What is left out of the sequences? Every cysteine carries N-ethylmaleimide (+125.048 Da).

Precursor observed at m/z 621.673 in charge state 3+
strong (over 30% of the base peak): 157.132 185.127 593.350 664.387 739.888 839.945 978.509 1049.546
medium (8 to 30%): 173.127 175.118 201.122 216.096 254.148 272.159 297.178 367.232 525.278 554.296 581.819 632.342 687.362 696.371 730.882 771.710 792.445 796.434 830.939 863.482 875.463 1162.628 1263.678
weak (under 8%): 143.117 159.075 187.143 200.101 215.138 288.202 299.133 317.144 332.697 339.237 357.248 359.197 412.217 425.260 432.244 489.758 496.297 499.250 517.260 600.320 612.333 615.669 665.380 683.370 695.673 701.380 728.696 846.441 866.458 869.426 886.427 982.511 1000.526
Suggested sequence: LASLSQTLADAQAPAHIR (high)
Modified residues: none
Theoretical neutral mass: 1862.0010 Da
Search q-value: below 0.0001
Termini: one end was not made by the enzyme
Residues whose order the peaks leave open: none
Annotated peaks:
y1: 175.118
y2: 288.202
y3: 425.260
y4: 496.297
y5: 593.350
y5^2: 297.178
y6: 664.387
y6^2: 332.697
y7: 792.445
y8: 863.482
y8^2: 432.244
y9: 978.509
y9^2: 489.758
y10: 1049.546
y10^2: 525.278
y11: 1162.628
y11^2: 581.819
y12: 1263.678
y12^2: 632.342
y13^2: 696.371
y14^2: 739.888
y15^2: 796.434
y16^2: 839.945
y17^2: 875.463
b2: 185.127
b3: 272.159
b7: 701.380
b10: 1000.526
y13-18^2: 687.362
y14-18^2: 730.882
y16-18^2: 830.939
y17-18^2: 866.458
b3-18: 254.148
b4-18: 367.232
b7-18: 683.370
b10-18: 982.511
a2: 157.132
precursor-18^3: 615.669
AS internal: 159.075
SL-28 internal: 173.127
TL-28 internal: 187.143
AQ internal: 200.101
SL internal: 201.122
TL internal: 215.138
SQ internal: 216.096
SQT-18 internal: 299.133
SQT internal: 317.144

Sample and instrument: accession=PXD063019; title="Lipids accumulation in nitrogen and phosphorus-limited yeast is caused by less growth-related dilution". The study covers Yarrowia lipolytica and Rhodotorula toruloides. Experimental condition: strain: IFO0880; material: cells; method: label-free data-dependent acquisition, Orbitrap Fusion Lumos. The proteins had been digested by trypsin. Fragment ions were generated by HCD.